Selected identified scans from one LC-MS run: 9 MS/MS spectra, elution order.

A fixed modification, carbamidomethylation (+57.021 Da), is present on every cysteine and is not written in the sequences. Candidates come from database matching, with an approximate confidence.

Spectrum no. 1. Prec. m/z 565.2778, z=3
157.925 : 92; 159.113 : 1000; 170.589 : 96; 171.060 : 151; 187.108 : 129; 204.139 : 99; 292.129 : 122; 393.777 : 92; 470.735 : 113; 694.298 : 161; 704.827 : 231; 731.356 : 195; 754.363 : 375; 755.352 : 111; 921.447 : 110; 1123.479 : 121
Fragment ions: 159.113 [a2] | 187.108 [b2] | 694.298 [y6] | 704.827 [y12(2+)] | 754.363 [y13(2+)] | 755.352 [b7-H2O] | 921.447 [y8]
Proposed peptides:
#1 SVVTEEQKVESDSEK - 0.90

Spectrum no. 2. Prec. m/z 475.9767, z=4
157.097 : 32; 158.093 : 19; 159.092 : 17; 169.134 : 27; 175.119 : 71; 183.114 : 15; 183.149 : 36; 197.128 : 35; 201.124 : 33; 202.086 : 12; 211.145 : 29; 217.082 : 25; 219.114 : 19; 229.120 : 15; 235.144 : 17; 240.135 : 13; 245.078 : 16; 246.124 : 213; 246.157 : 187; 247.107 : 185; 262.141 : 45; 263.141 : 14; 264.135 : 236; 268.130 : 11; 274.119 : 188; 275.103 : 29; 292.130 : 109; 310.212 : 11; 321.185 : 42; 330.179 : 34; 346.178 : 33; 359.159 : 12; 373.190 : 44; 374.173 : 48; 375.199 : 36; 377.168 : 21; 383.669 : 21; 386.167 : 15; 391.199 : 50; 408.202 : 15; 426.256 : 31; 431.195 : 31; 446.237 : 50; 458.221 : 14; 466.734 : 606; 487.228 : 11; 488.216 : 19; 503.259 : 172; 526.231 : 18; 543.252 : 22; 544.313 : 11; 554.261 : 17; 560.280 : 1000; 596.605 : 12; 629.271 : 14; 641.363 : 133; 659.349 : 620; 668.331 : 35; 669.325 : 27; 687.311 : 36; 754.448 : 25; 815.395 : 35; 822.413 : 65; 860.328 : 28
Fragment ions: 201.124 [a2] | 229.120 [b2] | 262.141 [y2] | 359.159 [y3-H2O] | 377.168 [y3] | 408.202 [y6(2+)] | 596.605 [y14(3+)] | 668.331 [y5] | 815.395 [y6]
Proposed peptides:
#1 LDEEKNEDIFYKDDK - 0.90
Likely also present: VPLPPTAQK, 2+, precursor 475.79. Ions: 197.128 [b2] | 310.212 [b3] | 544.313 [y5] | 641.363 [y6] | 754.448 [y7]

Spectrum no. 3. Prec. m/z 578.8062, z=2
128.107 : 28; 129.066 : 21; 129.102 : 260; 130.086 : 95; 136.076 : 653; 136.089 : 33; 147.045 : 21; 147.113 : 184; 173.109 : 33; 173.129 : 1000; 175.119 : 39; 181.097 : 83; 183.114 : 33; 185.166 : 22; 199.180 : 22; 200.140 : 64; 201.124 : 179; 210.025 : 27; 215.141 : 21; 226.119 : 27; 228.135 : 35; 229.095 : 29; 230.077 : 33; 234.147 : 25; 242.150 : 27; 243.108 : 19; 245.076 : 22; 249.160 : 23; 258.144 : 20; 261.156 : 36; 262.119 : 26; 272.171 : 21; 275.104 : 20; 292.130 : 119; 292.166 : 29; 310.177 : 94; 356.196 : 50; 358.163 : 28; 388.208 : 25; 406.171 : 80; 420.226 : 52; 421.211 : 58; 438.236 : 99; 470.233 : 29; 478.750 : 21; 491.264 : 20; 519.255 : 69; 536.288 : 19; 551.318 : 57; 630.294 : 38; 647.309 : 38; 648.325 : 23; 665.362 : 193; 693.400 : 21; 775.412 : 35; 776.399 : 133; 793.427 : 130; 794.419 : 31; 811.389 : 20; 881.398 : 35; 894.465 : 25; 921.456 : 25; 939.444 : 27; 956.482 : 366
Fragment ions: 129.102 [y1-H2O] | 130.086 [y1-NH3] | 136.076 [Y immonium] | 147.113 [y1] | 173.129 [a2] | 183.114 [b2-H2O] | 200.140 [int. NI-CO] | 201.124 [b2] | 228.135 [int. NI] | 242.150 [int. IQ] | 243.108 [int. QN] | 292.130 [int. YQ] | 292.166 [y2-H2O] | 310.177 [y2] | 356.196 [int. QNI] | 406.171 [int. YQN] | 420.226 [y3-H2O] | 421.211 [y3-NH3] | 438.236 [y3] | 470.233 [y7-NH3(2+)] | 478.750 [y7(2+)] | 519.255 [int. IYQN] | 551.318 [y4] | 665.362 [y5] | 776.399 [y6-NH3] | 793.427 [y6] | 956.482 [y7]
Proposed peptides:
#1 SIYQNIQYK - 0.99

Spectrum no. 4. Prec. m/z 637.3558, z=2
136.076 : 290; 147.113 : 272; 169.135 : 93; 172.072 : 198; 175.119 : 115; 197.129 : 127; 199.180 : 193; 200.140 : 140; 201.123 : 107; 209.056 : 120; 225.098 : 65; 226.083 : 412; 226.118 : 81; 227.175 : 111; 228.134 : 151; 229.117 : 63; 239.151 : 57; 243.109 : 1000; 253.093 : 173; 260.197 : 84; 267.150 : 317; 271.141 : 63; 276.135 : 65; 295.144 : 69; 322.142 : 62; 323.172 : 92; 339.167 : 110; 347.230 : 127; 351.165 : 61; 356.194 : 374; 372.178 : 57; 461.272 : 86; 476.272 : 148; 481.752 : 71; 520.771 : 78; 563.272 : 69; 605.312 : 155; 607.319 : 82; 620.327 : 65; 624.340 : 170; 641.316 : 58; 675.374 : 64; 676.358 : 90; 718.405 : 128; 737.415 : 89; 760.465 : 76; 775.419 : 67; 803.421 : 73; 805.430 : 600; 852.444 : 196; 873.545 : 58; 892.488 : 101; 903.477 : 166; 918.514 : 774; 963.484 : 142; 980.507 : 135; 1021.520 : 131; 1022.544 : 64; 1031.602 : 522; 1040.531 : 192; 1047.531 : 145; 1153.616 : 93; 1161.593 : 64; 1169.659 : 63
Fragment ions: 147.113 [y1] | 199.180 [int. IL-CO] | 201.123 [int. LS] | 225.098 [b2-H2O] | 226.083 [b2-NH3] | 227.175 [int. IL] | 243.109 [b2] | 260.197 [y2] | 339.167 [b3-NH3] | 347.230 [y3] | 356.194 [b3] | 372.178 [int. LEE] | 476.272 [y4] | 605.312 [y5] | 718.405 [y6] | 805.430 [y7] | 918.514 [y8] | 1031.602 [y9]
Proposed peptides:
#1 NQILSLEESIK - 0.99

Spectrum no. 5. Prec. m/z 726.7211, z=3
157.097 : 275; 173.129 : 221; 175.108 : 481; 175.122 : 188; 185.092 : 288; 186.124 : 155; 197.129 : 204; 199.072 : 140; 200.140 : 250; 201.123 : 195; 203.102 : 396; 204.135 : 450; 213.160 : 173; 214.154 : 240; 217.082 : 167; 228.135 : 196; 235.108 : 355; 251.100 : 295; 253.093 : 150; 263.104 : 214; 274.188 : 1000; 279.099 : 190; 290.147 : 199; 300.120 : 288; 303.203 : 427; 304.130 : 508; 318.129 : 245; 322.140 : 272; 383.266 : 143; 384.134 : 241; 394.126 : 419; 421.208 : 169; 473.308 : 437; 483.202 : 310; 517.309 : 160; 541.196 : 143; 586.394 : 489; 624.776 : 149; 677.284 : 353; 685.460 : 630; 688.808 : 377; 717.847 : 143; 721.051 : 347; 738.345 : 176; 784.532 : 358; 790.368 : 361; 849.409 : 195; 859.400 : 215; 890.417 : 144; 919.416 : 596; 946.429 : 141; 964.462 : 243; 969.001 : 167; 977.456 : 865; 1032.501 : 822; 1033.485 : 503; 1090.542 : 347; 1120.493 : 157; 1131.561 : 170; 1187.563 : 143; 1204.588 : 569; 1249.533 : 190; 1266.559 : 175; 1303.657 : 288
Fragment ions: 186.124 [y2-H2O] | 204.135 [y2] | 214.154 [a2] | 303.203 [y3] | 383.266 [int. VIGI] | 473.308 [y5] | 586.394 [y6] | 624.776 [b11-H2O(2+)] | 685.460 [y7] | 688.808 [b12-H2O(2+)] | 721.051 [precursor-NH3(3+)] | 738.345 [b13-H2O(2+)] | 784.532 [y8] | 859.400 [b7-NH3] | 946.429 [b8-NH3] | 969.001 [y18(2+)] | 1120.493 [b10-NH3] | 1249.533 [b11-NH3] | 1266.559 [b11]
Proposed peptides:
#1 QLADRYESSSEQVVIGIVGK - 0.90
Likely also present: TTDYDFMVNISEEDKDVR, 3+, precursor 726.33. Ions: 203.102 [b2] | 274.188 [y2] | 318.129 [b3] | 517.309 [y4] | 890.417 [y7] | 977.456 [y8] | 1090.542 [y9] | 1204.588 [y10] | 1303.657 [y11]

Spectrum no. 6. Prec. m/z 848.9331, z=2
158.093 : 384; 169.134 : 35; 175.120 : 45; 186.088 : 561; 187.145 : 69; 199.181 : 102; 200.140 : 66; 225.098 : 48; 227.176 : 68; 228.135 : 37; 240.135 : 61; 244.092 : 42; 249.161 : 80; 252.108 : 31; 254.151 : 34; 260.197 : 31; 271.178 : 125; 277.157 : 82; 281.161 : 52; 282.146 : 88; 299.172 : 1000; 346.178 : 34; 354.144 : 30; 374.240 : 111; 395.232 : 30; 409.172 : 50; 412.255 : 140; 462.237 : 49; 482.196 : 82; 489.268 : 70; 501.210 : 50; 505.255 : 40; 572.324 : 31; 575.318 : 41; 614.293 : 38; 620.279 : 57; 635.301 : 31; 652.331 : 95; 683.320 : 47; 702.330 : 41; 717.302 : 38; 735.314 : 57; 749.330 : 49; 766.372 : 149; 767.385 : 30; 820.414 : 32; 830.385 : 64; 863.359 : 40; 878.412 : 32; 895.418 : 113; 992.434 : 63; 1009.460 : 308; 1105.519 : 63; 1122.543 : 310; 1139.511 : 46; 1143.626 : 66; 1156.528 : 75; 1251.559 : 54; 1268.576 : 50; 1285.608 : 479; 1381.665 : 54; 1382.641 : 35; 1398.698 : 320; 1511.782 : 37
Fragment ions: 158.093 [a2] | 186.088 [b2] | 199.181 [int. II-CO] | 200.140 [int. LN-CO] | 227.176 [int. II] | 228.135 [int. LN] | 244.092 [int. NE] | 249.161 [int. IY-CO] | 260.197 [y2] | 271.178 [a3] | 277.157 [int. IY] | 281.161 [b3-H2O] | 282.146 [b3-NH3] | 299.172 [b3] | 374.240 [y3] | 395.232 [b4-NH3] | 412.255 [b4] | 489.268 [y4] | 575.318 [b5] | 635.301 [y5-NH3] | 652.331 [y5] | 766.372 [y6] | 895.418 [y7] | 992.434 [y8-NH3] | 1009.460 [y8] | 1105.519 [y9-NH3] | 1122.543 [y9] | 1268.576 [y10-NH3] | 1285.608 [y10] | 1381.665 [y11-NH3] | 1398.698 [y11] | 1511.782 [y12]
Proposed peptides:
#1 NAIIYLNENYDNLK - 0.99

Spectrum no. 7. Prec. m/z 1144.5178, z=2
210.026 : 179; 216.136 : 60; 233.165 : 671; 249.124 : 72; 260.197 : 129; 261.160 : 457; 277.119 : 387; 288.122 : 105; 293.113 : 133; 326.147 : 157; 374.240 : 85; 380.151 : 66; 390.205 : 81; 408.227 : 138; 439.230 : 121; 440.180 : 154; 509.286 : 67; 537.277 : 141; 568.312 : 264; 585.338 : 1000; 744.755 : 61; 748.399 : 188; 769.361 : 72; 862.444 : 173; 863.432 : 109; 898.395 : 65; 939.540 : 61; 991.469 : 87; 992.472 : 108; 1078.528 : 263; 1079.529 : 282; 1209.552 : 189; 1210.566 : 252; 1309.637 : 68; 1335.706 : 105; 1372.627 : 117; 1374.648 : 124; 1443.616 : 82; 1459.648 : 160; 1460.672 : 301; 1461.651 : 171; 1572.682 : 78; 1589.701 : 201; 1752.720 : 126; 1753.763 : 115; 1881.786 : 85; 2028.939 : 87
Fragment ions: 233.165 [a2] | 249.124 [int. FE-CO] | 260.197 [y2] | 261.160 [b2] | 277.119 [int. FE] | 293.113 [int. EY] | 326.147 [int. PNN] | 374.240 [y3] | 390.205 [int. IFE] | 408.227 [b3] | 439.230 [int. PNNL] | 440.180 [int. FEY] | 537.277 [b4] | 568.312 [y5-NH3] | 585.338 [y5] | 748.399 [y6] | 862.444 [y7] | 898.395 [b7-H2O] | 991.469 [y8] | 992.472 [y8+i] | 1078.528 [y9] | 1079.529 [y9+i] | 1209.552 [y10] | 1210.566 [y10+i] | 1372.627 [y11] | 1459.648 [y12]
Proposed peptides:
#1 FIFEYESYMSENYPNNLK - 0.99

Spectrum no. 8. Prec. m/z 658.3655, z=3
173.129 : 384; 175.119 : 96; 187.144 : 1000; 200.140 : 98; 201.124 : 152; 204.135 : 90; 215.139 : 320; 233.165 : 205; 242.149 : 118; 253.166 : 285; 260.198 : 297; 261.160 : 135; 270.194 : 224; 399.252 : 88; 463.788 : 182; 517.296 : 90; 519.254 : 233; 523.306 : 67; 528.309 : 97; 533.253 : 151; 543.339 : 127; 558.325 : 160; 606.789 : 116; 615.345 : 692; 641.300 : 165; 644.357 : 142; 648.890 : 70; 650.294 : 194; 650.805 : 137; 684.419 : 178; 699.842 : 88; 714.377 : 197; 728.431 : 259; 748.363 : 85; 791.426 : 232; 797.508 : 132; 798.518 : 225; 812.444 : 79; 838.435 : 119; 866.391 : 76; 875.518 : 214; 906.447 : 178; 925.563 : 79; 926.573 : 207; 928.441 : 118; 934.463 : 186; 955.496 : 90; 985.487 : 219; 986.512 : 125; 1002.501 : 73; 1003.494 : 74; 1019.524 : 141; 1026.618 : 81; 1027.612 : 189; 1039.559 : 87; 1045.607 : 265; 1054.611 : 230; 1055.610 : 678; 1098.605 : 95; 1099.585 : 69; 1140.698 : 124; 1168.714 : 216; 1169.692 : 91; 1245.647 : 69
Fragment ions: 204.135 [y2] | 558.325 [y6] | 615.345 [y7] | 728.431 [y8] | 838.435 [b8] | 985.487 [b9] | 1098.605 [b10] | 1245.647 [b11]
Proposed peptides:
#1 DPEKPIGTFLFLGPTGVGK - 0.90

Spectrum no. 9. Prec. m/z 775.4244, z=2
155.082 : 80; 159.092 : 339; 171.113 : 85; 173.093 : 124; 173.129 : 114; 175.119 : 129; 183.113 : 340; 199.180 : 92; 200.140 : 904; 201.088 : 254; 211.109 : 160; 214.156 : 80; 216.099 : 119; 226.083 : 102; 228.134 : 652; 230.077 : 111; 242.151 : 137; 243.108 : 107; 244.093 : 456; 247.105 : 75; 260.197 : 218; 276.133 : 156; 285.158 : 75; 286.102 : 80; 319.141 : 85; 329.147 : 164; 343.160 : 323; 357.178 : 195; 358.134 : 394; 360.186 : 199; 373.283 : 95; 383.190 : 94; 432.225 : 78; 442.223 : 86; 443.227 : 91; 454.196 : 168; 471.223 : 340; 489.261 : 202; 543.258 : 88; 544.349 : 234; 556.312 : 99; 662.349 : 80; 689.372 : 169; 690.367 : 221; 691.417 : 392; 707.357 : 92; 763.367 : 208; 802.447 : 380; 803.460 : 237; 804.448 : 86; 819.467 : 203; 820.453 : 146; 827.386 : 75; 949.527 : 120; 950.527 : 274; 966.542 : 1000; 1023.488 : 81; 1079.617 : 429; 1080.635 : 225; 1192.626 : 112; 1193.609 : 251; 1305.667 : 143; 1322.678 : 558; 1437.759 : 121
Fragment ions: 200.140 [a2] | 211.109 [b2-NH3] | 214.156 [int. QI-CO] | 216.099 [int. DQ-CO] | 228.134 [b2] | 230.077 [int. ND] | 242.151 [int. QI] | 244.093 [int. DQ] | 260.197 [y2] | 276.133 [int. FQ] | 285.158 [int. GNI] | 319.141 [int. FGN] | 343.160 [b3] | 357.178 [int. DQI] | 358.134 [int. NDQ] | 373.283 [y3] | 432.225 [int. FGNI] | 443.227 [a4] | 454.196 [b4-NH3] | 471.223 [b4] | 544.349 [y5] | 691.417 [y6] | 802.447 [y7-NH3] | 819.467 [y7] | 949.527 [y8-NH3] | 966.542 [y8] | 1079.617 [y9] | 1305.667 [y11-NH3]
Proposed peptides:
#1 INDQIFQFGNIIK - 0.99

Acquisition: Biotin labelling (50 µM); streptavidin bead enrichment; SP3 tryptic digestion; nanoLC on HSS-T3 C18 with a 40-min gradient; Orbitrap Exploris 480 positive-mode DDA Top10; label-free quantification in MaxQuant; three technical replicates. Recorded for this sample: organism: Plasmodium falciparum; strain: NF54; extract: streptavidin pull-down of biotinylated proteins; method: nanoLC-MS/MS Orbitrap Exploris 480 DDA positive mode. Proteins were digested with trypsin. The peptide ions were fragmented by HCD.